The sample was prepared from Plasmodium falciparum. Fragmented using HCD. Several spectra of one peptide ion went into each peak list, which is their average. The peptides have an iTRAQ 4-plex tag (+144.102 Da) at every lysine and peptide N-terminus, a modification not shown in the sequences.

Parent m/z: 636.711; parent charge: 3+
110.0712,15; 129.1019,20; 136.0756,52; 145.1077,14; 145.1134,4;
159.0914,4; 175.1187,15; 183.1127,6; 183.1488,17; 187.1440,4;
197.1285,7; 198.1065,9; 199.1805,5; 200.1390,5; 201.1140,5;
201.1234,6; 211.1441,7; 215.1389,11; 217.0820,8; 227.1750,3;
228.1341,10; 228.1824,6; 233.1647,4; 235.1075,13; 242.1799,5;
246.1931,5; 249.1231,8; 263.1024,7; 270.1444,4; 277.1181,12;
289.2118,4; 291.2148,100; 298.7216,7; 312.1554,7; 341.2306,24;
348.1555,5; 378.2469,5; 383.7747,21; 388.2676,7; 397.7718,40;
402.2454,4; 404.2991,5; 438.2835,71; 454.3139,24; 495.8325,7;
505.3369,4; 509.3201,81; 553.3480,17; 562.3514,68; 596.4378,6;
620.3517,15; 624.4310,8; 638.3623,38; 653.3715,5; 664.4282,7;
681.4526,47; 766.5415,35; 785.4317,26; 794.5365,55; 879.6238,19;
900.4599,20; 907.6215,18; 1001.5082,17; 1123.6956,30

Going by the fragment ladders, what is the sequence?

The precursor m/z of 636.711 at charge 3+ translates to a neutral mass of 1907.111 Da.

y series from the C-terminal end, starting value H2O + H+ (19.018):
y1 291.2148: +272.1970 = K(+144.10)
y2 438.2835: +147.0687 = F
y3 509.3201: +71.0366 = A
y4 638.3623: +129.0422 = E
y5 785.4317: +147.0694 = F
y6 900.4599: +115.0282 = D
y7 1001.5082: +101.0483 = T
MH+ - last y ion: 906.61 = an open gap

With a proton (1.007) as the starting point, the b ladder from the N-terminus reads:
b(n) 624.4310: +623.4237 = an open gap
b(n) 681.4526: +57.0216 = G
b(n) 794.5365: +113.0839 = L/I
b(n) 907.6215: +113.0850 = L/I
b(n) 1123.6956: +216.0741 = possibly C + L/I, or D + T, or E + S

So far the sequence reads [gap 623.4237]GLLTDFEAFK, with masses in place of the unread parts. Each L may be isoleucine.

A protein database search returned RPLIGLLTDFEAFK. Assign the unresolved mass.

(+144.10)-RPLI weighs 623.424, for the gap of 623.4237.
Calculated mass 1907.112 Da; observed 1907.111 Da.

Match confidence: 0.99
Explained peaks: intact tag = 145.1077, internal PL-CO = 183.1488, internal LT-CO = 187.1440, internal LT-H2O = 197.1285, internal LI-CO = 199.1805, internal PL = 211.1441, internal LT = 215.1389, internal TD = 217.0820, internal LI = 227.1750, internal DF-CO = 235.1075, internal FE-CO = 249.1231, internal DF = 263.1024, internal FE = 277.1181, y_1 = 291.2148, b_5(2+) = 341.2306, internal FEA = 348.1555, b_6(2+) = 397.7718, y_2 = 438.2835, b_7(2+) = 454.3139, b_8-H2O(2+) = 495.8325, y_3 = 509.3201, b_9-H2O(2+) = 553.3480, b_9(2+) = 562.3514, a_4 = 596.4378, y_4-H2O = 620.3517, b_4 = 624.4310, y_4 = 638.3623, b_5-NH3 = 664.4282, b_5 = 681.4526, a_6 = 766.5415, y_5 = 785.4317, b_6 = 794.5365, a_7 = 879.6238, y_6 = 900.4599, b_7 = 907.6215, y_7 = 1001.5082, b_9 = 1123.6956